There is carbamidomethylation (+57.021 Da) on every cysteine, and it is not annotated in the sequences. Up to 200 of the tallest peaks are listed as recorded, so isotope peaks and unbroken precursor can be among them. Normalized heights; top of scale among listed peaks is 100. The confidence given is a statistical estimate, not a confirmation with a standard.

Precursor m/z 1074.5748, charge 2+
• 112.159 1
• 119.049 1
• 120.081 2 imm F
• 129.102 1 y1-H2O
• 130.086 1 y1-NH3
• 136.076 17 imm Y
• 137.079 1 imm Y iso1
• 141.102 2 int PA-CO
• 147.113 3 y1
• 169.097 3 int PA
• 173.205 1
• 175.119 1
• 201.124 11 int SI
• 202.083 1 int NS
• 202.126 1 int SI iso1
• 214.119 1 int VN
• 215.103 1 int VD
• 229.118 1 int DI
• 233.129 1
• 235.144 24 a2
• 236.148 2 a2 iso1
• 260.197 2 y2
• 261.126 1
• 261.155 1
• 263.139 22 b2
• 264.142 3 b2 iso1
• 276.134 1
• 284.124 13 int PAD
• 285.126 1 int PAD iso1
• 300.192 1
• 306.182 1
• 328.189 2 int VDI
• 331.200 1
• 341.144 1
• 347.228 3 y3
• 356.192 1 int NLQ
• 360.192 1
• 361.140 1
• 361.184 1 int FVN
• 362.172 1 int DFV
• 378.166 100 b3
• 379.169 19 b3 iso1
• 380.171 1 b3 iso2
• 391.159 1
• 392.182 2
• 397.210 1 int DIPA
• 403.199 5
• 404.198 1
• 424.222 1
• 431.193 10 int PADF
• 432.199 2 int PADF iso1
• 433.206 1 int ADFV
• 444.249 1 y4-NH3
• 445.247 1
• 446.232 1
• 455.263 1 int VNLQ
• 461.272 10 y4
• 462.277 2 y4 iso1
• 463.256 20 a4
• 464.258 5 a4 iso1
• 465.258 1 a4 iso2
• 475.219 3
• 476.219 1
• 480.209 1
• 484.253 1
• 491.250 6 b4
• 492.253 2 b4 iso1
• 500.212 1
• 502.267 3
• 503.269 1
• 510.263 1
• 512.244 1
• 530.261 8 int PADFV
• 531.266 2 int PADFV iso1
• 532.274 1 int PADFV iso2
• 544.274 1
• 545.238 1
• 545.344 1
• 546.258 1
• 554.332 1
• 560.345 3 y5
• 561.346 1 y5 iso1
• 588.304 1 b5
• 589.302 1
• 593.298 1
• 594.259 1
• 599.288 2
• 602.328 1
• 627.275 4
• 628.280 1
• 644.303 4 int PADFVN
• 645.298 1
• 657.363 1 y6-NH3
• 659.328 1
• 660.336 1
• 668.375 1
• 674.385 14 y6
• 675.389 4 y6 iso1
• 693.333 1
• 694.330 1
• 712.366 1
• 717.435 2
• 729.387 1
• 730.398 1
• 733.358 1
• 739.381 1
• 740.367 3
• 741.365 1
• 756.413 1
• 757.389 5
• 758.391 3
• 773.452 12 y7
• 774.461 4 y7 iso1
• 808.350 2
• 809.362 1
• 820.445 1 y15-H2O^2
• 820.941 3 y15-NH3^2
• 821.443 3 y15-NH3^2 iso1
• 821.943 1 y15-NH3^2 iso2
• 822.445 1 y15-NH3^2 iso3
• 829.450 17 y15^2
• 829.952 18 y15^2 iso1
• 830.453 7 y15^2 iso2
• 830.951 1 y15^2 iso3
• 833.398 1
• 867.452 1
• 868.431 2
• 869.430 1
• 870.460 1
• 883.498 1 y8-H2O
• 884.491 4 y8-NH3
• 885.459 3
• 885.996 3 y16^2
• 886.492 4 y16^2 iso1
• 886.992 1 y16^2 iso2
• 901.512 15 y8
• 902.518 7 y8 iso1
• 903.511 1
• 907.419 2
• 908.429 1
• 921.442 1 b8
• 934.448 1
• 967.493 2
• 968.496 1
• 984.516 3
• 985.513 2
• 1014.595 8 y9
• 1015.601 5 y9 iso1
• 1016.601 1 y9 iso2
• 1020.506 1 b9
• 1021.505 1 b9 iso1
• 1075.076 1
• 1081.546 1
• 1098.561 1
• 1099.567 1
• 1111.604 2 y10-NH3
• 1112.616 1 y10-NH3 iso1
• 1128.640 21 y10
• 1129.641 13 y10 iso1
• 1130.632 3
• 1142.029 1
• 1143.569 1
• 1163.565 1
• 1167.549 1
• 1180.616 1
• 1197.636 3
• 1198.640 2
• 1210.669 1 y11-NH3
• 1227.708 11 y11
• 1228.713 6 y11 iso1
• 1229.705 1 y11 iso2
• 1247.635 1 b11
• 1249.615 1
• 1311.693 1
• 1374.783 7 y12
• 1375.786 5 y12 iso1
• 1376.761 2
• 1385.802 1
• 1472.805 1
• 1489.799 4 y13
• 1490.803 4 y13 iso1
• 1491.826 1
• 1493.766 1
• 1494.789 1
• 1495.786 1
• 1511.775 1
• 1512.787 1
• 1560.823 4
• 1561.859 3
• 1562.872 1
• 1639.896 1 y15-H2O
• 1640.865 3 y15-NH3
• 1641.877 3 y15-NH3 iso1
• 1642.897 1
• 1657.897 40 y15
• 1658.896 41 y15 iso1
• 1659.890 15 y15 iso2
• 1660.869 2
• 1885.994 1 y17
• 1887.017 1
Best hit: YVDIPADFVNLQVNVNSIK - 99%
Modifications: none
Elemental formula: C98H154N24O30
Calculated mass: 2147.1263 Da
Precursor error: +4.1 ppm
Matched intensity: 85%
Source protein: 2-hydroxyacyl-CoA lyase 1 (HACL1, Q9UJ83)
Organism: Homo sapiens
Precursor neutral mass: 2147.135 Da
Residues whose order the peaks leave open: Y1-V2

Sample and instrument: Taxon: Homo sapiens. For these spectra the fragmentation method was HCD.